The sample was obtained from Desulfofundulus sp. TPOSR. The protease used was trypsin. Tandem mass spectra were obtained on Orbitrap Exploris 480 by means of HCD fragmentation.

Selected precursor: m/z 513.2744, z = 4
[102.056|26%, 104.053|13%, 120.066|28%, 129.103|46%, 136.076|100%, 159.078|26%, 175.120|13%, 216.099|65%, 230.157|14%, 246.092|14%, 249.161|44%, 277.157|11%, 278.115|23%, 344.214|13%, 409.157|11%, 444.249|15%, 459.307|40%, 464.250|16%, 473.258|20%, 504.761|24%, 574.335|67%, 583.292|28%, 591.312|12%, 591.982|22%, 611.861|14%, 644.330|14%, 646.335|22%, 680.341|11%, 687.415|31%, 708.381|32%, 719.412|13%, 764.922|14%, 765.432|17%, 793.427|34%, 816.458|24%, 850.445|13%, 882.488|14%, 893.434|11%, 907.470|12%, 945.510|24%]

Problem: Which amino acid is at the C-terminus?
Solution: Arginine, i.e. R.

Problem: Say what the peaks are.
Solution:
y_1 175.120
y_4 459.307
y_4²⁺ 230.157
y_5 574.335
y_6 687.415
y_6²⁺ 344.214
y_7 816.458
y_8 945.510
y_8²⁺ 473.258
y_12²⁺ 644.330
y_13²⁺ 708.381
y_14²⁺ 764.922
y_16³⁺ 591.982
y_17³⁺ 646.335
b_2 277.157
y_8-H2O²⁺ 464.250
a_2 249.161
int NM 246.092
int YN 278.115
int YNM 409.157
imm E 102.056
imm M 104.053
imm Y 136.076

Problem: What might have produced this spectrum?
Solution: IYNMIKDAGVEEIDGVKR 0.99